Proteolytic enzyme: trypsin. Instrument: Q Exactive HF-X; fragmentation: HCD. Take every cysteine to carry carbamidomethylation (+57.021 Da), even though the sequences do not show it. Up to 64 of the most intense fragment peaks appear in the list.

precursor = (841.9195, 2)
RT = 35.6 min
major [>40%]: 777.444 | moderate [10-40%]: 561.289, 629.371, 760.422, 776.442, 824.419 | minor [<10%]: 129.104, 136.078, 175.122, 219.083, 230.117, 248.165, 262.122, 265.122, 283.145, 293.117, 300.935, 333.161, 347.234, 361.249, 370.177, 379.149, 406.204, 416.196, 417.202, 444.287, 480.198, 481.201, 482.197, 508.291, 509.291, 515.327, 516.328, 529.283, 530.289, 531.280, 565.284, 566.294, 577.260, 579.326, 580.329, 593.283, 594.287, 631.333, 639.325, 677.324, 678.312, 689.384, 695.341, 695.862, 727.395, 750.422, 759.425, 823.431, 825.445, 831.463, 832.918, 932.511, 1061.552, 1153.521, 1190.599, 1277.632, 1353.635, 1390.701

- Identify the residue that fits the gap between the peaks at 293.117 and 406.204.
  The observed gap, 113.087, agrees with the residue mass of leucine or isoleucine (L/I), 113.084.

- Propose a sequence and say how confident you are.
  {"YELSEETAAKPASMR": "confident"}

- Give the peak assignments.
  175.12  y1
561.29  y5
689.38  y6
760.42  y7
831.46  y8
932.51  y9
1061.55  y10
531.28  y10^2
1190.60  y11
1277.63  y12
639.33  y12^2
695.86  y13^2
293.12  b2
406.20  b3
265.12  a2
832.92  parent-H2O^2
136.08  imm. Y